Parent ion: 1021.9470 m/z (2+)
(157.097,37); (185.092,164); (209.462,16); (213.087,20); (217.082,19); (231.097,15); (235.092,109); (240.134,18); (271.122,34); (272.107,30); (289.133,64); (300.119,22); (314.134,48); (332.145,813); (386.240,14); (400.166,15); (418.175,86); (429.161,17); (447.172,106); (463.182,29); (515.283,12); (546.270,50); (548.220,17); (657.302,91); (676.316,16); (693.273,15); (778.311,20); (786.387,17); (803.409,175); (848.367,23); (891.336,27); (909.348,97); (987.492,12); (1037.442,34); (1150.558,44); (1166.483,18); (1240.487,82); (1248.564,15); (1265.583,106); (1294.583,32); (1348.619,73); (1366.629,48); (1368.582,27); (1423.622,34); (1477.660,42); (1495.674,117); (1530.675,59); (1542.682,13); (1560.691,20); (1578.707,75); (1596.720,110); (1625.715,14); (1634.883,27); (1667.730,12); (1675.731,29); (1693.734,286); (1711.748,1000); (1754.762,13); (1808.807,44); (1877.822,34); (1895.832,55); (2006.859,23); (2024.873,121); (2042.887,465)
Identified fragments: PS-28 internal = 157.10 | PS internal = 185.09 | DP internal = 213.09 | y2-18 = 217.08 | TE internal = 231.10 | y2 = 235.09 | b2-18 = 271.12 | b2-17 = 272.11 | b2 = 289.13 | DPS internal = 300.12 | y3-18 = 314.13 | y3 = 332.15 | KEK internal = 386.24 | b3-18 = 400.17 | b3 = 418.18 | y4-18 = 429.16 | y4 = 447.17 | PSYD internal = 463.18 | KEKE internal = 515.28 | b4 = 546.27 | y5 = 548.22 | b5-18 = 657.30 | PSYDTE internal = 693.27 | y7 = 778.31 | b6-17 = 786.39 | b6 = 803.41 | b8 = 987.49 | b9 = 1150.56 | y11 = 1240.49 | b10-17 = 1248.56 | b10 = 1265.58 | b11-18 = 1348.62 | b11 = 1366.63 | y12 = 1368.58 | b12-18 = 1477.66 | b12 = 1495.67 | b13-18 = 1578.71 | b13 = 1596.72 | y14 = 1625.72 | b14-18 = 1693.73 | b14 = 1711.75 | y15 = 1754.76 | b15 = 1808.81 | b16-18 = 1877.82 | b16 = 1895.83 | prec = 2042.89
Proposed peptides:
  C[Carbamidomethyl]KEKEKPSYDTETDPSE (confidence 0.99)
Calculated mass: 2041.8786 Da | Precursor mass error: +0.4 ppm | Explained intensity: 88% | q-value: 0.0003 | From protein: Calcyclin-binding protein (CACYBP, Q9HB71) | Species: Homo sapiens | Order not shown by the fragments: C1-K2, P7-S8

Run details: The sample under study is from Homo sapiens. Recorded for this sample: strain: HEK 293T cells (expression host); material: purified recombinant Sgk3 protein; extract: GluC digest. Protein cleavage by Glu-C. Note that the instrument was Q Exactive. Fragment peaks have been charge-reduced to 1+ wherever their charge could be determined.